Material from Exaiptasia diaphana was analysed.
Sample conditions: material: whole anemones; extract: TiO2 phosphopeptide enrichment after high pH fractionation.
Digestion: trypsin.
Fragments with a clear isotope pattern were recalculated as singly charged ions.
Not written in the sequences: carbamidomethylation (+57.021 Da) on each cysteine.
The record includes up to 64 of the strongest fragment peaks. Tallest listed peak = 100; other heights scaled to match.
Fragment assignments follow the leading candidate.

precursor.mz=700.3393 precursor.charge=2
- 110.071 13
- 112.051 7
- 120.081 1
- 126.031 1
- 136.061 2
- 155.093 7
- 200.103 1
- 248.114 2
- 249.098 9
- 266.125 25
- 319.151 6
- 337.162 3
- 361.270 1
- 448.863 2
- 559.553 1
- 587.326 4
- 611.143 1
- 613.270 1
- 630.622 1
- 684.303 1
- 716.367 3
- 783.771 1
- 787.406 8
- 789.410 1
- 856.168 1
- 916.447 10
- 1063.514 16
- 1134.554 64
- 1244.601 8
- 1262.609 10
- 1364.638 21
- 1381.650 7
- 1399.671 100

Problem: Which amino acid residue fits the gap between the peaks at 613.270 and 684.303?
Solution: Taking the difference yields 71.033, in agreement with alanine (A), residue mass 71.037.

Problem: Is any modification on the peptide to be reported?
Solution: Nope.

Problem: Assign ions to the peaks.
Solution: 587.326 = y5, 716.367 = y6 +E, 787.406 = y7 +A, 916.447 = y8 +E, 1063.514 = y9 +F, 1134.554 = y10 +A, 1262.609 = y11 +Q, 266.125 = b2 +HQ, 337.162 = b3 +A, 613.270 = b5 +FE, 684.303 = b6 +A, 1244.601 = y11-H2O, 248.114 = b2-H2O, 249.098 = b2-NH3, 319.151 = b3-H2O, 1399.671 = p, 200.103 = internal QA, 110.071 = imm H, 120.081 = imm F

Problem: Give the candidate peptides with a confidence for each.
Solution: HQAFEAELNANR
Match confidence: 0.99

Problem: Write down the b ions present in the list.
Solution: b2, b3, b5 and b6.

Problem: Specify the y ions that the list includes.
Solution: y5, y6, y7, y8, y9, y10 and y11.

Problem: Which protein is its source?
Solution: Spectrin alpha chain (A0A913XIN2), residues 618 to 629.